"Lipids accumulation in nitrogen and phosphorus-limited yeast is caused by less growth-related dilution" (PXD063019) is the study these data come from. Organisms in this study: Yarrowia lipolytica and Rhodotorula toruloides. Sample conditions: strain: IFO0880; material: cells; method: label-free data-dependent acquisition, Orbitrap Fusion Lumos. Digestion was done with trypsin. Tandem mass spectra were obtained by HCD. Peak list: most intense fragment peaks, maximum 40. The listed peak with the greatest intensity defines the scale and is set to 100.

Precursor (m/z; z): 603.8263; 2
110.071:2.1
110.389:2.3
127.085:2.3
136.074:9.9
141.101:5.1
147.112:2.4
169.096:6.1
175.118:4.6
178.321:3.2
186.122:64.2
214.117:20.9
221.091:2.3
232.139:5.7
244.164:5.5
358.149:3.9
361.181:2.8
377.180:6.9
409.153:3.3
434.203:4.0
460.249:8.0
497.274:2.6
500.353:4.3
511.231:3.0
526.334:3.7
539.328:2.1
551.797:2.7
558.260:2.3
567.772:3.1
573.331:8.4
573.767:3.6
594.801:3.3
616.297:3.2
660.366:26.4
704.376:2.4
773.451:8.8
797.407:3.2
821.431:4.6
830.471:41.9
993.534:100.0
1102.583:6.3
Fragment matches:
y(1) 175.118
y(2) 232.139
y(3) 361.181
y(4) 460.249
y(5) 573.331
y(6) 660.366
y(7) 773.451
y(8) 830.471
y(9) 993.534
y(9)(2+) 497.274
b(2) 214.117
b(3) 377.180
b(4) 434.203
a(2) 186.122
int YG 221.091
immonium Y 136.074
Call: NVYGLSIVEGR
Estimated confidence: high
PTMs: none
Bond coverage: 9 of 10
Order not shown by the fragments: N1-V2